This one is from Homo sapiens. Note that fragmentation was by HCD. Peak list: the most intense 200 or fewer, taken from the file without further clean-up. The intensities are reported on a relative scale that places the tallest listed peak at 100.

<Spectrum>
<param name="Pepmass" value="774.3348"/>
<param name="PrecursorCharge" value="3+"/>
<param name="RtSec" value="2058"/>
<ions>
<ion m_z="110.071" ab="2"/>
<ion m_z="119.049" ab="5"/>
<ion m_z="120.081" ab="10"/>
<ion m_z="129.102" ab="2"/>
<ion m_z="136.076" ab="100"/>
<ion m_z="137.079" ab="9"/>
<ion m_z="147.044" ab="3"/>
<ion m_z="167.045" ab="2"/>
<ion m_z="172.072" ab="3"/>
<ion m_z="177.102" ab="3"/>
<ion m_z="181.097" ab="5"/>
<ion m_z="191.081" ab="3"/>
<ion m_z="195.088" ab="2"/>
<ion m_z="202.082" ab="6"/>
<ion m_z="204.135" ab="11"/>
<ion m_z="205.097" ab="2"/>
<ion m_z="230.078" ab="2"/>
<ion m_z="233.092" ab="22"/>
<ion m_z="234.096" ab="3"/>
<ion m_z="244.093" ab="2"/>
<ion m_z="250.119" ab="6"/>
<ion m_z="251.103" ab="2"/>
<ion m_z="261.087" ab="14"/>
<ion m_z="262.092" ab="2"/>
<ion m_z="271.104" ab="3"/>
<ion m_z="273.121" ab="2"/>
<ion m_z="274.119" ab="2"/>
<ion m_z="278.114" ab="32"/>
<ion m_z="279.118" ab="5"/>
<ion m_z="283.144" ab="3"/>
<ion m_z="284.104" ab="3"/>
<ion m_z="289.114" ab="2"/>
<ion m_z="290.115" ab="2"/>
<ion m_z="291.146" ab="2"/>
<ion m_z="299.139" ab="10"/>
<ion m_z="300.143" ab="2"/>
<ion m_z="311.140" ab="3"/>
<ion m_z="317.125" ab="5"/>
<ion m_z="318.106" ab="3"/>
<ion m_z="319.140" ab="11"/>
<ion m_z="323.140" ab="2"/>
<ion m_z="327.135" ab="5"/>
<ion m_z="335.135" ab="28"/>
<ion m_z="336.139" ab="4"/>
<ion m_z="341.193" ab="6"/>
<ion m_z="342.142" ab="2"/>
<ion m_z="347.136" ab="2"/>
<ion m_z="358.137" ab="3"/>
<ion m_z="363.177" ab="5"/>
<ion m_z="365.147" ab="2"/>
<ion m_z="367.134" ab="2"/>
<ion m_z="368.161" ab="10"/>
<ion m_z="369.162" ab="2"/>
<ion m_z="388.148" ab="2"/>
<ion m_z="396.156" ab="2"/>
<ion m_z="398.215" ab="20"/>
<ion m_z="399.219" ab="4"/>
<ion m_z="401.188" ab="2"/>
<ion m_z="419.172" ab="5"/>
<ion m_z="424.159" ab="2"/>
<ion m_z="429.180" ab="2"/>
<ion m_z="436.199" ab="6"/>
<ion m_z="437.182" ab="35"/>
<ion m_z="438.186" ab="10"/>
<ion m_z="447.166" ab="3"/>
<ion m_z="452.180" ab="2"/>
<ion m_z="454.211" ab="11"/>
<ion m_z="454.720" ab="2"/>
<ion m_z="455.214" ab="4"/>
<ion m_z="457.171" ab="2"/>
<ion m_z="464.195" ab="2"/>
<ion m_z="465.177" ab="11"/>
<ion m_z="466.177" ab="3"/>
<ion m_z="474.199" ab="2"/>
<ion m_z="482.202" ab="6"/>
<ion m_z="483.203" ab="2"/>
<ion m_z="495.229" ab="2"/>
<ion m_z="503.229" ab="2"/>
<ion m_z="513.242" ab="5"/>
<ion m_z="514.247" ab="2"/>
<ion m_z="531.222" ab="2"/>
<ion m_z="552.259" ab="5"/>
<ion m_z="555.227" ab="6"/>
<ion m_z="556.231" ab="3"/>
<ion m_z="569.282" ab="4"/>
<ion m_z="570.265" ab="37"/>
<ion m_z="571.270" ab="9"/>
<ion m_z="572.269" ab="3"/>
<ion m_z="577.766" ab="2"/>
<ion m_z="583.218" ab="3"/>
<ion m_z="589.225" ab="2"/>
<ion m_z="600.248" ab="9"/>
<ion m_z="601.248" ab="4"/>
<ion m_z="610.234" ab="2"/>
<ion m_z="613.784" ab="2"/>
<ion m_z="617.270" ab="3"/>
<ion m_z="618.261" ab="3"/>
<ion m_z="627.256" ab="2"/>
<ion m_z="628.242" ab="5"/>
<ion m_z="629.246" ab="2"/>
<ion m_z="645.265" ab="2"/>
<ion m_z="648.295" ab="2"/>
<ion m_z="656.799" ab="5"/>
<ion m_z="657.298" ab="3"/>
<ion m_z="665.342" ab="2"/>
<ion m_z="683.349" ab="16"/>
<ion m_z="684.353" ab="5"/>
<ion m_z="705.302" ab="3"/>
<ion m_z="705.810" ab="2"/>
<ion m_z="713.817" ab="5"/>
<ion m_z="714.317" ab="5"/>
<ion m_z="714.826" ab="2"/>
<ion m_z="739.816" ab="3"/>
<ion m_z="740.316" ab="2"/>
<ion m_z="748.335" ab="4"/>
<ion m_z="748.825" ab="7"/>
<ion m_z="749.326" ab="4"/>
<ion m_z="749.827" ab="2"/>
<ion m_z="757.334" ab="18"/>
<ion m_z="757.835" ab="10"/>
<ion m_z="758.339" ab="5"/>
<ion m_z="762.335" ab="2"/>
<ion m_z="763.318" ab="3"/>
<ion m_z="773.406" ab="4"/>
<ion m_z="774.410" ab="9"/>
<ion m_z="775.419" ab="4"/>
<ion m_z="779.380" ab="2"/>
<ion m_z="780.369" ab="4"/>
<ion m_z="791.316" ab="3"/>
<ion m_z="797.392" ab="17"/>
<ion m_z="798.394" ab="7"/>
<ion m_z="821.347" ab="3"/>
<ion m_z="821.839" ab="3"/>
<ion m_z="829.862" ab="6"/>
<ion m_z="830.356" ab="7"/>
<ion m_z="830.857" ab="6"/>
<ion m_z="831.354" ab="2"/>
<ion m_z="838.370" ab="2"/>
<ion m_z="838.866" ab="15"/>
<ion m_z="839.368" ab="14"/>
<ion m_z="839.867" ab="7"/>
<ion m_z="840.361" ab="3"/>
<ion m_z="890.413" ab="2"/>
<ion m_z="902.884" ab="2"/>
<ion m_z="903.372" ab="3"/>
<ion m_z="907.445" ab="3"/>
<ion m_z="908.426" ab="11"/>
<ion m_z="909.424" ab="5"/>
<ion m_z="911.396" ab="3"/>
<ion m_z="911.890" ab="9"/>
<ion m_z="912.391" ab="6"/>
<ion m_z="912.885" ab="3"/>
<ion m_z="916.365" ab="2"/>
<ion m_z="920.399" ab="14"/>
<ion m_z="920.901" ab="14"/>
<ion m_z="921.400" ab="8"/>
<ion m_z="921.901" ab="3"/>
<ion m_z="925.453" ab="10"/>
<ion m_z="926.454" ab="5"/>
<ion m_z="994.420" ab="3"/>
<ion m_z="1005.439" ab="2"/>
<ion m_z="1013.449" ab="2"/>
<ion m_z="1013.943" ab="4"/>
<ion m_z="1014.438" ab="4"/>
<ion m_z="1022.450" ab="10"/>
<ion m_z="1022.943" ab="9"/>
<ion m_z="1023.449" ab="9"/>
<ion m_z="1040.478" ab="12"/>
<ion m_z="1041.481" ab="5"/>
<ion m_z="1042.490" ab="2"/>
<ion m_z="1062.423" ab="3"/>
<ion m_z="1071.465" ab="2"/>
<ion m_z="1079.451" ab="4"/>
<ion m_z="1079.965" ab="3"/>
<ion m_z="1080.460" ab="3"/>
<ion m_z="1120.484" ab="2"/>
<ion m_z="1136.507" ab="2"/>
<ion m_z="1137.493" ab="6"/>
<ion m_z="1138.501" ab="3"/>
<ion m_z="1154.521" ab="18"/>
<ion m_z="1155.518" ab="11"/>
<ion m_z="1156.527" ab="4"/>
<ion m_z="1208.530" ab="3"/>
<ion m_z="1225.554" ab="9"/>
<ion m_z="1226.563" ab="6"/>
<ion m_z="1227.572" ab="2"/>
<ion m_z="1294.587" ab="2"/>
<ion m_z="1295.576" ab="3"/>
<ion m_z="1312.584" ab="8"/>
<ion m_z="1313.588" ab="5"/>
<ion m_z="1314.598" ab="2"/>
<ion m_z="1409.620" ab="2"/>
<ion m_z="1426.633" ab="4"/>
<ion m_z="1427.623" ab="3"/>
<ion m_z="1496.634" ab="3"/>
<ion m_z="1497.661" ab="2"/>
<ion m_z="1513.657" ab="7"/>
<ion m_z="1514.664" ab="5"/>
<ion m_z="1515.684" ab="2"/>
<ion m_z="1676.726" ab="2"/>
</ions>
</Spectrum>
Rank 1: YNGFYYSNSANDQNLGN(deam)GHGK, probability 0.99
Modified residues: deamidation on N17
Precursor error: +1.9 ppm
Intensity explained: 78%
Backbone bonds with an ion: 18 of 20
Protein match: Hyaluronan and proteoglycan link protein 3 (HAPLN3, Q96S86)
Position in protein: 21-41
Species: Homo sapiens
Assigned peaks: y2 +GK = 204.135, y3 +H = 341.193, y4 +G = 398.215, y5 +N(deam) = 513.242, y6 +G = 570.265, y7 +L = 683.349, y8 +N = 797.392, y9 +Q = 925.453, y10 +D = 1040.478, y11 +N = 1154.521, y11^2 = 577.766, y12 +A = 1225.554, y13 +S = 1312.584, y13^2 = 656.799, y14 +N = 1426.633, y14^2 = 713.817, y15 +S = 1513.657, y15^2 = 757.334, y16 +Y = 1676.726, y16^2 = 838.866, y17^2 +Y = 920.399, y19^2 +GF = 1022.450, b2 +YN = 278.114, b3 +G = 335.135, b4 +F = 482.202, b5 +Y = 645.265, y1-H2O = 129.102, y8-NH3 = 780.369, y9-NH3 = 908.426, y9-NH3^2 = 454.720, y11-H2O = 1136.507, y11-NH3 = 1137.493, y12-NH3 = 1208.530, y13-H2O = 1294.587, y14-NH3^2 = 705.302, y15-NH3 = 1496.634, y15-H2O^2 = 748.335, y15-NH3^2 = 748.825, y16-H2O^2 = 829.862, y16-NH3^2 = 830.356, y17-H2O^2 = 911.396, y17-NH3^2 = 911.890, b2-NH3 = 261.087, b3-H2O = 317.125, b3-NH3 = 318.106, b4-H2O = 464.195, b4-NH3 = 465.177, b5-H2O = 627.256, b5-NH3 = 628.242, a2 = 250.119, a4 = 454.211, a5 = 617.270, int. NG = 172.072, int. GF-CO = 177.102, int. GH = 195.088, int. SN = 202.082, int. GF = 205.097, int. ND = 230.078, int. YS-H2O = 233.092, int. DQ = 244.093, int. YS = 251.103, int. SNS-H2O = 271.104, int. NSA = 273.121, int. FY-CO = 283.144, int. SNS = 289.114, int. YY-CO = 299.139, int. FY = 311.140, int. NGF = 319.140, int. YY = 327.135, int. YSN-H2O = 347.136, int. NDQ = 358.137, int. YSN = 365.147, int. GN(deam)GH = 367.134, int. GFY = 368.161, int. SAND = 388.148, int. YSNS = 452.180, int. GFYY = 531.222, Imm-H = 110.071, Imm-F = 120.081, Imm-Y = 136.076, Imm-Y iso1 = 137.079, int. YS-H2O iso1 = 234.096, b2-NH3 iso1 = 262.092, b2 iso1 = 279.118, int. YY-CO iso1 = 300.143, b3 iso1 = 336.139, int. GFY iso1 = 369.162, y4 iso1 = 399.219, a4 iso1 = 455.214, b4-NH3 iso1 = 466.177, b4 iso1 = 483.203, y5 iso1 = 514.247, y6 iso1 = 571.270, y6 iso2 = 572.269, b5-NH3 iso1 = 629.246, y13^2 iso1 = 657.298, y7 iso1 = 684.353, y14-NH3^2 iso1 = 705.810, y14^2 iso1 = 714.317, y15-NH3^2 iso1 = 749.326, y15-NH3^2 iso2 = 749.827, y15^2 iso1 = 757.835, y15^2 iso2 = 758.339, y8 iso1 = 798.394, y16-NH3^2 iso1 = 830.857, y16-NH3^2 iso2 = 831.354, y16^2 iso1 = 839.368, y16^2 iso2 = 839.867, y16^2 iso3 = 840.361, y9-NH3 iso1 = 909.424, y17-NH3^2 iso1 = 912.391, y17^2 iso1 = 920.901, y17^2 iso2 = 921.400, y17^2 iso3 = 921.901, y9 iso1 = 926.454, y19^2 iso1 = 1022.943, y19^2 iso2 = 1023.449, y10 iso1 = 1041.481, y10 iso2 = 1042.490, y11-NH3 iso1 = 1138.501, y11 iso1 = 1155.518, y11 iso2 = 1156.527, y12 iso1 = 1226.563, y12 iso2 = 1227.572, y13 iso1 = 1313.588, y13 iso2 = 1314.598, y15 iso1 = 1514.664